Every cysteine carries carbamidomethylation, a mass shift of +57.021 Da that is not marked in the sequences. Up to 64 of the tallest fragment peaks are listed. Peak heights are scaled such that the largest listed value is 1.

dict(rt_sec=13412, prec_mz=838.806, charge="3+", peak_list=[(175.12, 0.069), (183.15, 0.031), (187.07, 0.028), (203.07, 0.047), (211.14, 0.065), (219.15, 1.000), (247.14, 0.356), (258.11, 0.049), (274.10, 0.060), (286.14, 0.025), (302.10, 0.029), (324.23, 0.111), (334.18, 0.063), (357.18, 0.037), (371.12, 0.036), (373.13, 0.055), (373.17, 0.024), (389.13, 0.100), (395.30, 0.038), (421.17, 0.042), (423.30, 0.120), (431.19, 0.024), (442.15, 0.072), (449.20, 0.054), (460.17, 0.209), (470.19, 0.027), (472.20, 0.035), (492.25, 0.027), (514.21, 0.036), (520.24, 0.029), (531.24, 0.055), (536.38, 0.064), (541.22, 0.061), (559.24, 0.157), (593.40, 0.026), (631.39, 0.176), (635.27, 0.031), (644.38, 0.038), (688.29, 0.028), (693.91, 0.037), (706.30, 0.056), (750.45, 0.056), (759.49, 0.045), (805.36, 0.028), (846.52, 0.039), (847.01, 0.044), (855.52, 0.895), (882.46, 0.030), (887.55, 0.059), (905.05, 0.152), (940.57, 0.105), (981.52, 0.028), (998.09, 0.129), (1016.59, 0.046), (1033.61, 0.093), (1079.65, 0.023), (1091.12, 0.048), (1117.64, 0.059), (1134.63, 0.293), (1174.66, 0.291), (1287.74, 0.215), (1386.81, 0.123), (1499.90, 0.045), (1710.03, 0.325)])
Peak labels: 175.12 (y1 +R); 631.39 (y5); 759.49 (y6 +K); 887.55 (y7 +Q); 1016.59 (y8 +E); 1117.64 (y9 +T); 1174.66 (y10 +G); 1287.74 (y11 +L); 644.38 (y11(2+)); 1386.81 (y12 +V); 693.91 (y12(2+)); 1499.90 (y13 +L); 750.45 (y13(2+)); 1710.03 (y15 +PL); 855.52 (y15(2+)); 905.05 (y16(2+) +V); 940.57 (y17(2+) +A); 998.09 (y18(2+) +D); 1033.61 (y19(2+) +A); 1091.12 (y20(2+) +D); 1134.63 (y21(2+) +S); 247.14 (b2 +FV); 334.18 (b3 +S); 449.20 (b4 +D); 520.24 (b5 +A); 635.27 (b6 +D); 706.30 (b7 +A); 846.52 (y15-H2O(2+)); 847.01 (y15-NH3(2+)); 431.19 (b4-H2O); 688.29 (b7-H2O); 219.15 (a2); 492.25 (a5); 183.15 (internal PL-CO); 187.07 (internal DA); 203.07 (internal SD); 211.14 (internal PL); 258.11 (internal EQ); 274.10 (internal SDA); 286.14 (internal DAV); 302.10 (internal DAD); 324.23 (internal PLL); 357.18 (internal ADAV); 373.13 (internal DADA); 373.17 (internal VSDA); 389.13 (internal SDAD); 423.30 (internal VPLL); 536.38 (internal PLLVL); 593.40 (internal PLLVLG)
Putative peptide: FVSDADAVPLLVLGTEQKPFLVR (prob. 0.99)
Modified residues: none | Elemental formula: C117H188N28O33 | Calculated mass: 2513.3894 Da | Backbone bonds with an ion: 17 of 22 | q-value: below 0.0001 | Order taken from the database: F1-V2, P9-L10, P19-V22

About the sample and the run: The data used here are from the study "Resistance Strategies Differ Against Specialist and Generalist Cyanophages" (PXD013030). Experimental condition: organism: Synechococcus; treatment: cyanophage infection. Enzymatic digestion was performed using trypsin. MS/MS on Q Exactive, fragmentation by HCD.